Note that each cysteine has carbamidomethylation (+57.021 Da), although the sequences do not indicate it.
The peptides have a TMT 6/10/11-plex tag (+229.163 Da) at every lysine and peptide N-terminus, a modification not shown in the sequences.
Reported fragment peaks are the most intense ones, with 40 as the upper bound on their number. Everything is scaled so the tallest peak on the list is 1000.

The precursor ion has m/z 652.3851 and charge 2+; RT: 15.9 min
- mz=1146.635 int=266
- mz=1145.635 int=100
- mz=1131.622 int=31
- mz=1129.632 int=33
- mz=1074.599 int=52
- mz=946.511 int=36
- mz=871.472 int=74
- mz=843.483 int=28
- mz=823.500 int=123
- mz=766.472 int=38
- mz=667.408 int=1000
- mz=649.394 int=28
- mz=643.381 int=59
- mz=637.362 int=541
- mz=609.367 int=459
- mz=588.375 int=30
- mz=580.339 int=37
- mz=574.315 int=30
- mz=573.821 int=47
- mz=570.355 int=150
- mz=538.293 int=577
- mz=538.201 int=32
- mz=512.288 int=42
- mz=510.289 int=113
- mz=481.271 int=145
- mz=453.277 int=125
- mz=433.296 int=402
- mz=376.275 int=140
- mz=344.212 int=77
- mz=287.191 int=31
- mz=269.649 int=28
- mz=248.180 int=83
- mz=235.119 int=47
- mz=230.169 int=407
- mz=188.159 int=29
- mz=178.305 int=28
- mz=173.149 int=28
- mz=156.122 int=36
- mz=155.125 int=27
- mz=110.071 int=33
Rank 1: GGHGVPHGK
ID confidence: 0.99
Mods: only the fixed ones
Molecular formula: C52[13C]8H96N16[15N]2O14
Calculated mass: 1302.7562 Da
Order not fixed by the main ion series: none
Peak labels: 376.28 y1, 433.30 y2, 570.36 y3, 667.41 y4, 766.47 y5, 823.50 y6, 287.19 b1, 344.21 b2, 481.27 b3, 538.29 b4, 269.65 b4²⁺, 637.36 b5, 871.47 b7, 649.39 y4-H2O, 453.28 a3, 609.37 a5, 843.48 a7, 643.38 precursor-H2O²⁺, 235.12 int(PH), 110.07 imm. H, 230.17 cleaved tag

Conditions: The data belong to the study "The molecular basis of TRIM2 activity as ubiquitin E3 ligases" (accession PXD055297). Organisms in this study: Homo sapiens and Mus musculus. Sample conditions: method: TMT isobaric labelling, high pH reversed-phase fractionation, nanoLC-MS/MS DDA; fraction: fraction 11. Proteins were subjected to digestion with trypsin. The fragments were produced by HCD.